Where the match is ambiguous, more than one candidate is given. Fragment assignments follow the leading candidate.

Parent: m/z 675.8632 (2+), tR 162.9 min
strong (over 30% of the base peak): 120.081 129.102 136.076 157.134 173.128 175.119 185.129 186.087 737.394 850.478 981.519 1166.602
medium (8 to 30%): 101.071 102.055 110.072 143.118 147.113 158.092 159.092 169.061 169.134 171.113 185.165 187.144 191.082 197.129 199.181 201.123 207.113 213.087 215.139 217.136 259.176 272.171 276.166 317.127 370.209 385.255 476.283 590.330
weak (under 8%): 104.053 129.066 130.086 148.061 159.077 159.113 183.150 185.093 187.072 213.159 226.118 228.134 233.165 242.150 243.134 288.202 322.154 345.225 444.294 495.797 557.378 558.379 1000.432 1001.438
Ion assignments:
* 101.07 = Q immonium
* 104.05 = M immonium
* 120.08 = F immonium
* 143.12 = int. IG-CO
* 157.13 = a2
* 158.09 = y1-NH3
* 171.11 = int. IG
* 173.13 = int. SL-CO
* 175.12 = y1
* 185.13 = b2
* 186.09 = int. GQ
* 187.14 = int. LT-CO
* 197.13 = int. LT-H2O
* 201.12 = int. SL
* 215.14 = int. LT
* 242.15 = b3
* 276.17 = y2
* 317.13 = int. GQM
* 370.21 = b4
* 476.28 = y4
* 590.33 = y5
* 737.39 = y6
* 850.48 = y7
* 981.52 = y8
* 1166.60 = y10
Best match: AIGQMLFNSLTR (prob. 99%)
Theoretical neutral mass: 1349.7126 Da | Precursor error: -0.5 ppm | Share of listed intensity explained: 61% | Backbone bonds with an ion: 9 of 11 | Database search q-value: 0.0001 | Precursor neutral mass: 1349.712 Da | Order not shown by the fragments: A1-I2, S9-L10

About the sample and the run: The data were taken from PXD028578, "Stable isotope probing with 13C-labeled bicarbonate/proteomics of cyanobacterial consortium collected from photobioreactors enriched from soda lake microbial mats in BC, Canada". Sample conditions: organism: cyanobacterial consortium (Candidatus Phormidium alkaliphilum with heterotrophic bacteria); material: cell pellet; treatment: 13C-bicarbonate (2% 13C); setting: stirred photobioreactor, 16:8 h light:dark. Enzyme: trypsin. For these measurements the instrument was Q Exactive and fragmentation was done by HCD.